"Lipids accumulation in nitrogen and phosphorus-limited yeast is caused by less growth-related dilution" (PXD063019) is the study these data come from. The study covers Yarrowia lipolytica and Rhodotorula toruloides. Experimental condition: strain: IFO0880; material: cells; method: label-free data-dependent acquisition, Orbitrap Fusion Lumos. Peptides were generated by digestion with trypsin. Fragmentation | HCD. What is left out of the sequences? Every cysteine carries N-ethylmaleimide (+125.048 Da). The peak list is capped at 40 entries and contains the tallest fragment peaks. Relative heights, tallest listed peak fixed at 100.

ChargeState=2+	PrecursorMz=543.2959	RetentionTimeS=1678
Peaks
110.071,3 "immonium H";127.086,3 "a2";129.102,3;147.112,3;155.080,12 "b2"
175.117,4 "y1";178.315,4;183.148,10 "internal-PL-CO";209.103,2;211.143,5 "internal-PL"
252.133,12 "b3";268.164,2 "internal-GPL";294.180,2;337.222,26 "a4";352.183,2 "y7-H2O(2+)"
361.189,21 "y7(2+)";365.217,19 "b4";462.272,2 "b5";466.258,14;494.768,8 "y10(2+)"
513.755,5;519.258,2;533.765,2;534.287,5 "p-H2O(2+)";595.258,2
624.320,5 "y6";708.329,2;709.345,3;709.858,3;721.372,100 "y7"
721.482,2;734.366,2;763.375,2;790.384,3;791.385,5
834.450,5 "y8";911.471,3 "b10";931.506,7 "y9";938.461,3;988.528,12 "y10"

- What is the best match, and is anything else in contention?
  PGPLPGTGPHR
Posterior probability: 0.99

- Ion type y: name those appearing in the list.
  y1, y6, y7, y8, y9 and y10.

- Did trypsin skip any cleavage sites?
  Count: 0.

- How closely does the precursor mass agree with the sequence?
  m/z calculated: 543.2962. Resulting error: -0.5 ppm.